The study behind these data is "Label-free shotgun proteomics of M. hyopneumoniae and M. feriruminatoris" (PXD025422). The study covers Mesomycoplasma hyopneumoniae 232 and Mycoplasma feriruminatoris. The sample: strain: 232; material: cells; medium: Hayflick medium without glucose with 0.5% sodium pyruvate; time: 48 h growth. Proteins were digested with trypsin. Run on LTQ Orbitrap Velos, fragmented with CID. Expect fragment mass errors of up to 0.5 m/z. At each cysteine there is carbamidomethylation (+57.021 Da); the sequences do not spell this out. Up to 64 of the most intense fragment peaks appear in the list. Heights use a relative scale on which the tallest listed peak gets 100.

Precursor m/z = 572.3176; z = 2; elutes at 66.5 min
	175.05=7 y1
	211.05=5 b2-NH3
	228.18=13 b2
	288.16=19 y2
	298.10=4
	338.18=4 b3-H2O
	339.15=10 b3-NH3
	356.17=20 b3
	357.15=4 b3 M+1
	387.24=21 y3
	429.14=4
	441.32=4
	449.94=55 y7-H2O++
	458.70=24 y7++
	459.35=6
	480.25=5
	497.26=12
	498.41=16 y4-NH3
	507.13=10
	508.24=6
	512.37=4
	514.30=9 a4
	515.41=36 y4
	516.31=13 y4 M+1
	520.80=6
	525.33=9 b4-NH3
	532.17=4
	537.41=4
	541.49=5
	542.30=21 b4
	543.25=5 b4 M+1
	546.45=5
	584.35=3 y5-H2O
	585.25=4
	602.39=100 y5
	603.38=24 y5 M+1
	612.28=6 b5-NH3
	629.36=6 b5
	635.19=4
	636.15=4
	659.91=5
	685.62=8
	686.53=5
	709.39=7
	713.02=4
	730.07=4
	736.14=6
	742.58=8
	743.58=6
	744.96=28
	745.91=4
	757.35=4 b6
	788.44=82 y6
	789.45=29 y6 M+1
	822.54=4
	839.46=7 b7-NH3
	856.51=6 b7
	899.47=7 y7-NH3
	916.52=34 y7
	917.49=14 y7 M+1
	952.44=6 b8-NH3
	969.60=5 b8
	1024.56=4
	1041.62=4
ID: LNQWSQVLR
Reliability: near certain, 99%
Mods: none | Elemental formula: C51H82N16O14 | Theoretical neutral mass: 1142.6196 Da | Explained intensity: 77% | Cleavages seen: 7 of 8 | Observed mass: 1142.621 Da | Residues the ladder does not order: L1-N2